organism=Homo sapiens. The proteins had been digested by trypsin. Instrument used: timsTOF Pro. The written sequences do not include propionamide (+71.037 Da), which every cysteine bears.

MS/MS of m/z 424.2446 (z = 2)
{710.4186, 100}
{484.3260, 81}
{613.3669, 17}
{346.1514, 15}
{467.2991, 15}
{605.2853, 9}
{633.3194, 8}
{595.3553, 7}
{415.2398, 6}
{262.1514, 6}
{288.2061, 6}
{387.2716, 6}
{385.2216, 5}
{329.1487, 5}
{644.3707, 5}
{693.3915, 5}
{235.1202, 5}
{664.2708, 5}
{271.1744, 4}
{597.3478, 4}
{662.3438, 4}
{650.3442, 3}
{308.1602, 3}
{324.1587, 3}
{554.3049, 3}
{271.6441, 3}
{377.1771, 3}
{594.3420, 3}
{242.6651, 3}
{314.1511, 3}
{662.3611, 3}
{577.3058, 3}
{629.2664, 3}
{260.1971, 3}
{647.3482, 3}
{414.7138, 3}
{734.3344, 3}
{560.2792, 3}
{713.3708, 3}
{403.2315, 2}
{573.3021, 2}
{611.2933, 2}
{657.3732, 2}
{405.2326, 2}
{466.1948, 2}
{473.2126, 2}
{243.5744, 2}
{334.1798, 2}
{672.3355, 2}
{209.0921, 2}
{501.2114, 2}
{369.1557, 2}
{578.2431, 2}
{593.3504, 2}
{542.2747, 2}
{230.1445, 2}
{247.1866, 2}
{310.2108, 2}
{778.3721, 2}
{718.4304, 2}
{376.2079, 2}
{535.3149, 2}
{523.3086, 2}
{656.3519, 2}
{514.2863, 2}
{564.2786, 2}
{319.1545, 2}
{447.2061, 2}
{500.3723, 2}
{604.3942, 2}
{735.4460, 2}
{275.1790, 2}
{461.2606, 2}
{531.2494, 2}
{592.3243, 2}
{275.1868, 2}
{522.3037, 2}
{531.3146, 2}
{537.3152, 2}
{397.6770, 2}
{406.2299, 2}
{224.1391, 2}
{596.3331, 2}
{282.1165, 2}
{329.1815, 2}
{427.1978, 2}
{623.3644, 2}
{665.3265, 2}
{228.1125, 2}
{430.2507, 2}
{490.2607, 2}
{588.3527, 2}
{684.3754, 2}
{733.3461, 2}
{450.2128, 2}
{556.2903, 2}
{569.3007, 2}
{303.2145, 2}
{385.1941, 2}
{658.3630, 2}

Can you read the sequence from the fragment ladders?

Precursor m/z = 424.2446, charge = 2+, neutral mass = 846.475 Da.

y series, reading in from the C-terminus, initial value water plus a proton (19.018):
y2 288.2061: +269.1883 = a gap that fits L/I + R (order open)
y3 387.2716: +99.0655 = V
y4 484.3260: +97.0544 = P
y5 613.3669: +129.0409 = E
y6 710.4186: +97.0517 = P
Step from the final y ion to the whole peptide (MH+): 137.06 = H

Stepping through the b ions from the N-terminus, beginning from a proton (1.007):
b2 235.1202: +234.1129 = a gap that fits A + Y, or F + S, or H + P (order open)
b 560.2792: +325.1590 = residues not identified by this step
What remains between the final b ion and the whole peptide (MH+, less water)? 269.19 = a gap that fits L/I + R (order open)

So far the sequence reads HPEPV<gap 269.1883>, with masses in place of the unread parts.

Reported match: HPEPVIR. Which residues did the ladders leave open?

IR accounts for the 269.1883 gap (calc. 269.185).
The whole peptide comes to 846.471 Da, against 846.475 measured.

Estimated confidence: 98%
Peak annotations: 288.2061 y2, 387.2716 y3, 484.3260 y4, 242.6651 y4++, 613.3669 y5, 710.4186 y6, 235.1202 b2, 560.2792 b5, 271.1744 y2-NH3, 467.2991 y4-NH3, 595.3553 y5-H2O, 596.3331 y5-NH3, 693.3915 y6-NH3, 346.1514 b3-H2O, 542.2747 b5-H2O, 271.6441 b5-H2O++, 415.2398 parent-H2O++, 310.2108 int(PVI)